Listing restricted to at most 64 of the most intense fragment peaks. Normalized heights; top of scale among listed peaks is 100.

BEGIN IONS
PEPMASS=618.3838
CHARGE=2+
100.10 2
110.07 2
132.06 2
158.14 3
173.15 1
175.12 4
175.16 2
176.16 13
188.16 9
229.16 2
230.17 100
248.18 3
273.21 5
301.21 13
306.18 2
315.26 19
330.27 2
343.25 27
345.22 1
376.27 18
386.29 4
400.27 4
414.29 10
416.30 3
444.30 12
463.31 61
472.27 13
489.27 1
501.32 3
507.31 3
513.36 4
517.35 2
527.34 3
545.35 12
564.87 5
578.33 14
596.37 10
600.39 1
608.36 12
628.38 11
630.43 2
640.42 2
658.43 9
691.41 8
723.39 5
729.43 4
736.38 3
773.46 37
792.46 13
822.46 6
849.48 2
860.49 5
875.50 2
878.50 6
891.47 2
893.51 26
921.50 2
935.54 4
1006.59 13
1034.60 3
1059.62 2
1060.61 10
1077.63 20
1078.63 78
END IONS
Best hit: (tmt)-LTTLDSK(tmt) [50%] / (tmt)-ITTLDSK(tmt) [50%]
I/L variants: identical fragment masses.
Annotated peaks for the leading candidate:
230.17 tag ion
315.26 a1
343.25 b1
376.27 y1
416.30 a2
444.30 b2
463.31 y2
517.35 a3
527.34 b3-H2O
545.35 b3
578.33 y3
630.43 a4
640.42 b4-H2O
658.43 b4
691.41 y4
773.46 b5
792.46 y5
860.49 b6
875.50 y6-H2O
893.51 y6

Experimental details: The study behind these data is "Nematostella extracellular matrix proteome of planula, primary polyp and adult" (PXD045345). Sample origin: Nematostella vectensis. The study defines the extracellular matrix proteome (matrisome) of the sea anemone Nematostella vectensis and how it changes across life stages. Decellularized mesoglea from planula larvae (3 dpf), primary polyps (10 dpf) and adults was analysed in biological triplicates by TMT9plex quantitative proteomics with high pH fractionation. Sample conditions: material: decellularized mesoglea (extracellular matrix). Proteins were subjected to digestion with trypsin. Instrument used: Q Exactive.